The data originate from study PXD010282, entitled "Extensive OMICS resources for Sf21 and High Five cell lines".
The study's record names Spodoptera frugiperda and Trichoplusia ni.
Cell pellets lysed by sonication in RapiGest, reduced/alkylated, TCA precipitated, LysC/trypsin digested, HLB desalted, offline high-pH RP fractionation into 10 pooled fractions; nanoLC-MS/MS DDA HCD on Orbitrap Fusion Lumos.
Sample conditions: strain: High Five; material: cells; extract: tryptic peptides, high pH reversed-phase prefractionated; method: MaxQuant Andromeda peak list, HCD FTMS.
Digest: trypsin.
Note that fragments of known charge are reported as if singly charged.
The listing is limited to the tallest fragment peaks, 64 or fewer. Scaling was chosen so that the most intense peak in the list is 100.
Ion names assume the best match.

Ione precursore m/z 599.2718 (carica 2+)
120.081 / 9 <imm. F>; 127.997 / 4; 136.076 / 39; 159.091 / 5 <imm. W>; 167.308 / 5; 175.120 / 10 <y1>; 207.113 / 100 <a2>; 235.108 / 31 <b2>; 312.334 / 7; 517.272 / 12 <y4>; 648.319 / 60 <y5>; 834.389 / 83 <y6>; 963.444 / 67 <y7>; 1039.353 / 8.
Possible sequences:
1. SFEWMLNDR (0.99)
Mods: none | Molecular formula: C53H76N14O16S | Mass error: +0.5 ppm | Intensity explained: 86% | Cleavages seen: 5 of 8 | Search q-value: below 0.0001 | Precursor neutral mass: 1196.529 Da | Stretches of unproven order: S1-F2, L6-D8